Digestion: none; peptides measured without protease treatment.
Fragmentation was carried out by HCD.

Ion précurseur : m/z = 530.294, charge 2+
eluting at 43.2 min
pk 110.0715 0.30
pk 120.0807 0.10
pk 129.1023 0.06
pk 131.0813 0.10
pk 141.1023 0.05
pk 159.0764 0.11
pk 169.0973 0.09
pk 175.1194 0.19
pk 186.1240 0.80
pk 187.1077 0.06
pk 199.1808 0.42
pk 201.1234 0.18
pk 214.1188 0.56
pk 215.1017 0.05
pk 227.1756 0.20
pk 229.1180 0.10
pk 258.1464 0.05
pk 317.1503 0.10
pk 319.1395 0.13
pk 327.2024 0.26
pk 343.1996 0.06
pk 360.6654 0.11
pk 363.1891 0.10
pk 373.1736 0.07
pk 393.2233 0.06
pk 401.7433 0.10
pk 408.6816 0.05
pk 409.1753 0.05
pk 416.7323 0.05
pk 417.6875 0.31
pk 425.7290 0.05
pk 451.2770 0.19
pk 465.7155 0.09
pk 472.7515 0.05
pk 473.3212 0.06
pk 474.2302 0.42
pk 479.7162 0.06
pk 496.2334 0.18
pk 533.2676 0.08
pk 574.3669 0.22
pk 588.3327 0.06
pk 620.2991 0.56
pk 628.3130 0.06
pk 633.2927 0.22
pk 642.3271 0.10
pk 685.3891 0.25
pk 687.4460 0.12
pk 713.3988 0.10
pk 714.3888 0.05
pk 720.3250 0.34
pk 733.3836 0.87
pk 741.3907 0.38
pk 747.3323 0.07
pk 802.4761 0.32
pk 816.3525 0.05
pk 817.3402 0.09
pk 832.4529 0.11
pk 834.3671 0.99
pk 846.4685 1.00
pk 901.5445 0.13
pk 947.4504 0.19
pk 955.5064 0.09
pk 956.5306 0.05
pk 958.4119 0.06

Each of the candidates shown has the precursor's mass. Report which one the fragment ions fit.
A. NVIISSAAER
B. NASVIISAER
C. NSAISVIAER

The peptide is NVIISSAAER (A). Match counts for b and y ions: 8 for A, 2 for B and 2 for C.

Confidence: secure, 99%
Fragment ions: 175.1194: y1, 186.1240: a2, 214.1188: b2, 327.2024: b3, 533.2676: y5, 620.2991: y6, 685.3891: b7, 733.3836: y7, 846.4685: y8
Probably co-isolated: ILNSHCFAR (2+, m/z 530.77): 227.1756: b2, 393.2233: y3, 496.2334: y4, 633.2927: y5, 720.3250: y6, 834.3671: y7, 947.4504: y8